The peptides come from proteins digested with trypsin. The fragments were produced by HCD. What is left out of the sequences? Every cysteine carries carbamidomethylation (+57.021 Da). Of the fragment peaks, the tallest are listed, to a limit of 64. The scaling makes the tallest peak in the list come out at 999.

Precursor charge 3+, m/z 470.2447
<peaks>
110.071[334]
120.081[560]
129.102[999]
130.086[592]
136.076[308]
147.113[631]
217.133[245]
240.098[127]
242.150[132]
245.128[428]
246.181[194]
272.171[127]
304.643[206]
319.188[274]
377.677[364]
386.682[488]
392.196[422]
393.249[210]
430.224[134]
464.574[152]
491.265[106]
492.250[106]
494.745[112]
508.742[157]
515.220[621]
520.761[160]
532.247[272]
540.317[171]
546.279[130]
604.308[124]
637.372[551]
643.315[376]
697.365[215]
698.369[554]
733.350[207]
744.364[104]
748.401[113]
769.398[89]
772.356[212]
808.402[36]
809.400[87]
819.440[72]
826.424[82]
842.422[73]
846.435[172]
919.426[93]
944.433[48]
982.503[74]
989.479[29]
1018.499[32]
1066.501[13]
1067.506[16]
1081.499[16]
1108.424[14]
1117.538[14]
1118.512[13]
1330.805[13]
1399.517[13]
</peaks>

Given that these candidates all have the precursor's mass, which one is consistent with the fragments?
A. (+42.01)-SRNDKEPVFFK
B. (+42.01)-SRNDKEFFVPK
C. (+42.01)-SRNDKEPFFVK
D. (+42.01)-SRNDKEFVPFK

The peptide is (+42.01)-SRNDKEPFFVK (C).

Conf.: firm
Fragment assignments: F immonium at 120.081 | y(1)-H2O at 129.102 | y(1)-NH3 at 130.086 | y(1) at 147.113 | internal PF-CO at 217.133 | internal PF at 245.128 | y(2) at 246.181 | y(5)++ at 319.188 | b(6)-H2O++ at 377.677 | b(6)++ at 386.682 | internal PFF at 392.196 | y(3) at 393.249 | precursor-NH3+++ at 464.574 | internal PFFV at 491.265 | b(8)++ at 508.742 | b(4) at 515.220 | y(4) at 540.317 | y(5) at 637.372 | b(5) at 643.315 | a(6) at 744.364 | y(6)-H2O at 748.401 | b(6) at 772.356